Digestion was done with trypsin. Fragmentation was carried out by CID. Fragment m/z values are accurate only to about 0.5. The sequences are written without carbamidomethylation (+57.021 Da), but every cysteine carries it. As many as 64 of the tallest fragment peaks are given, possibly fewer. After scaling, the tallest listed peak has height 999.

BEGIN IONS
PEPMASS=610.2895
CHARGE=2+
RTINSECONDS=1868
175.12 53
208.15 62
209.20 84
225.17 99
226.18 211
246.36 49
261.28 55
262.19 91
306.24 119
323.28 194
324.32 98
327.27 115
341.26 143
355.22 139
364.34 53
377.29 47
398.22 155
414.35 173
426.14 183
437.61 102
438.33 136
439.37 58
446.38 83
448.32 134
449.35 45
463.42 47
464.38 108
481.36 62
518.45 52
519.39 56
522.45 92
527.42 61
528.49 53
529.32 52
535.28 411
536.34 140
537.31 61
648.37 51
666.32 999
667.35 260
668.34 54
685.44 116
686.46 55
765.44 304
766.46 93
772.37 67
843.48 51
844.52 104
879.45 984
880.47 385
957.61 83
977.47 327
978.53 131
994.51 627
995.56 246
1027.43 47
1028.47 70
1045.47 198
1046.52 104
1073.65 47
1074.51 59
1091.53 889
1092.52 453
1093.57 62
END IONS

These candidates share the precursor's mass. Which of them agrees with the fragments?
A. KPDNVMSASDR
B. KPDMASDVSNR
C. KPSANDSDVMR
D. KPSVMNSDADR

The answer is A. Matching b and y ions: 15 for A, 8 for B, 6 for C and 5 for D.

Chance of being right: 0.99
Peak identities:
  175.12 y1
  208.15 b2-H2O
  209.20 b2-NH3
  226.18 b2
  323.28 b3-H2O
  341.26 b3
  377.29 y3
  438.33 b4-NH3
  448.32 y4
  449.35 y4 isotope
  535.28 y5
  648.37 y6-H2O
  666.32 y6
  685.44 b6
  686.46 b6 isotope
  765.44 y7
  766.46 y7 isotope
  772.37 b7
  843.48 b8
  879.45 y8
  880.47 y8 isotope
  977.47 y9-NH3
  978.53 y9-NH3 isotope
  994.51 y9
  995.56 y9 isotope
  1027.43 b10-H2O
  1028.47 b10-NH3
  1045.47 b10
  1046.52 b10 isotope
  1073.65 y10-H2O
  1074.51 y10-NH3
  1091.53 y10
  1092.52 y10 isotope